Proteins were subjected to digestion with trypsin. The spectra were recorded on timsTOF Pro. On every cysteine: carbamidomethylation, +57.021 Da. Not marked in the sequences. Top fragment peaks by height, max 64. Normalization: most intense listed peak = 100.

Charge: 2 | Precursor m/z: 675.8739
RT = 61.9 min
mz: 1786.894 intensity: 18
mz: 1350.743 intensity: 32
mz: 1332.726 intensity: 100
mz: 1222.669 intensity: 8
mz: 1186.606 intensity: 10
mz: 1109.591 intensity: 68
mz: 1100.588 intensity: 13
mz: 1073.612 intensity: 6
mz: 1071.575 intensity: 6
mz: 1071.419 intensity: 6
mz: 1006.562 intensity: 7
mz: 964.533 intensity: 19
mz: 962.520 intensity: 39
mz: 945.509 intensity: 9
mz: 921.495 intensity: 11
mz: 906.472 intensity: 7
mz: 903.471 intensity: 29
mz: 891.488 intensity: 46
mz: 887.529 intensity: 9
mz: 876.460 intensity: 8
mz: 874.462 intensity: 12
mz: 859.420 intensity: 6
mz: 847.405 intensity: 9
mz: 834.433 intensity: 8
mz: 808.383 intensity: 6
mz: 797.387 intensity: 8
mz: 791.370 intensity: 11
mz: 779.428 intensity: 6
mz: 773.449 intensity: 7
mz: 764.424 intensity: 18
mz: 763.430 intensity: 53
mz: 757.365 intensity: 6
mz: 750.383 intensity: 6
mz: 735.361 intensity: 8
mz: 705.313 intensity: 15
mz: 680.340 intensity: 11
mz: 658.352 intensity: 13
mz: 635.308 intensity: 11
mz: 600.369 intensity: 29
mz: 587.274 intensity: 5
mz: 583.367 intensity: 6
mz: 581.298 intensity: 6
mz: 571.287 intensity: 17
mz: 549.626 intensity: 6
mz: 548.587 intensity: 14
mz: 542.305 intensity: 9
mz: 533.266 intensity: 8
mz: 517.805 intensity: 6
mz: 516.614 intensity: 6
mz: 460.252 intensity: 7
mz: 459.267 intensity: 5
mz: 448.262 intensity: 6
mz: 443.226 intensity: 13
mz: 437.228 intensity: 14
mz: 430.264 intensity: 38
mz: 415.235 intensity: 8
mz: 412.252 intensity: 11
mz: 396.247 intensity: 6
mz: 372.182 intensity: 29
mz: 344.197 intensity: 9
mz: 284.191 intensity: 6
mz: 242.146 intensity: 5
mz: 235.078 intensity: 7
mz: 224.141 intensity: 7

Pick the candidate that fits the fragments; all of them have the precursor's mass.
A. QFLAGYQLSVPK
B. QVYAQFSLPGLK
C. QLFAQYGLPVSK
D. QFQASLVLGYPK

Which one? C, QLFAQYGLPVSK. Matched b and y ions stand at 8 for A, 1 for B, 10 for C and 1 for D.

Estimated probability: 99%
Fragment annotation: y10 (1109.591), y7 (763.430), y8 (891.488), y9 (962.520), y4 (430.264), b8-H2O (903.471), y6 (600.369), b3-NH3 (372.182), b5-NH3 (571.287), b4-NH3 (443.226), b10-NH3 (1100.588), y8-NH3 (874.462), y4-H2O (412.252), b7-NH3 (791.370), b11-H2O (1186.606), y9-NH3 (945.509), y11 (1222.669), b4 (460.252), b2-H2O (224.141), b7 (808.383), b2 (242.146)